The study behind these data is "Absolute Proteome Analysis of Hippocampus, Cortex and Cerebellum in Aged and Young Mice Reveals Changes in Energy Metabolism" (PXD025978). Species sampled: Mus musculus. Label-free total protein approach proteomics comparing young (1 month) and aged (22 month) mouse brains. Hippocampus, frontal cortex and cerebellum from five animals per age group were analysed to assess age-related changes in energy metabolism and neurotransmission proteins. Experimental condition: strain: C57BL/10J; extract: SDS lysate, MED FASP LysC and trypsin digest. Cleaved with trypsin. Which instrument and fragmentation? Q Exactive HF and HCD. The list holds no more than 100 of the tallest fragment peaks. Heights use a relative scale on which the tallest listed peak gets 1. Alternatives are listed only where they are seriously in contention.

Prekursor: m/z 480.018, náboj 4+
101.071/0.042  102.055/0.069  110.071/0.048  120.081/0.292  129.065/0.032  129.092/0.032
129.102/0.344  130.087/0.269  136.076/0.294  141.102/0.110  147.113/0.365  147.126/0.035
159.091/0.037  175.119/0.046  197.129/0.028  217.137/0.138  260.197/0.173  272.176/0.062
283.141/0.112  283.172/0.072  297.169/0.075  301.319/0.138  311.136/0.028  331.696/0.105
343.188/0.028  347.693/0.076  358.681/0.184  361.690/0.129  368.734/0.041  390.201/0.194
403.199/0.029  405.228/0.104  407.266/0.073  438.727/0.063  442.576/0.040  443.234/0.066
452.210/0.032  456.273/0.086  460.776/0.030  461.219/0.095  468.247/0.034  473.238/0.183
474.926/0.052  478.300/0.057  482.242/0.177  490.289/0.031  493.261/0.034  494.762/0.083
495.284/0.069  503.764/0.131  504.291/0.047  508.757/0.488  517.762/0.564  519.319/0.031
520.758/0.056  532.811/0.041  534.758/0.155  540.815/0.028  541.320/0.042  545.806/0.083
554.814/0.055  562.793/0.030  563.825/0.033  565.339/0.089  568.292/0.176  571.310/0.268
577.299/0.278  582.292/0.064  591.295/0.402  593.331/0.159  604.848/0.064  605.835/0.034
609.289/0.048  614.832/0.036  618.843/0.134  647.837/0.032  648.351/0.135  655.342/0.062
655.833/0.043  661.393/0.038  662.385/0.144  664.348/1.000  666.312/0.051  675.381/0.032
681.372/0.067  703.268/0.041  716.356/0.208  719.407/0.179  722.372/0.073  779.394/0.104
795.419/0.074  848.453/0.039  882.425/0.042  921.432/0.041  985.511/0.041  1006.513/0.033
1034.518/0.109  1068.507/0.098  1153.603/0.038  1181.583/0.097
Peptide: VPRRAVGPSSTQLYMVR - 99%
Chemical formula: C83H141N27O23S | Monoisotopic mass: 1916.0414 Da | Explained intensity: 25% | Bond coverage: 9 of 16 | Observed mass: 1916.043 Da | Order taken from the database: V1-P2, R3-G7, P8-S9, M15-V16
What each peak is:
immonium Q: 101.07
immonium Y: 136.08
y1: 175.12
b2: 197.13
b7^2+: 368.73
y3: 405.23
b9^2+: 460.78
b10-18^2+: 495.28
b10^2+: 504.29
b11-18^2+: 545.81
b11^2+: 554.81
y4: 568.29
y10-18^2+: 582.29
y10^2+: 591.30
b12^2+: 618.84
y5-17: 664.35
b13^2+: 675.38
y5: 681.37
y10: 1181.58
Probable second peptide in the scan: IWRHEGPSAFLK (3+), giving y1 147.11, y2 260.20, y3 407.27, b3 456.27, y4 478.30, b4 593.33, y6 662.39, y7 719.41, b5 722.37, b6 779.39, y8 848.45, y9 985.51, b9 1034.52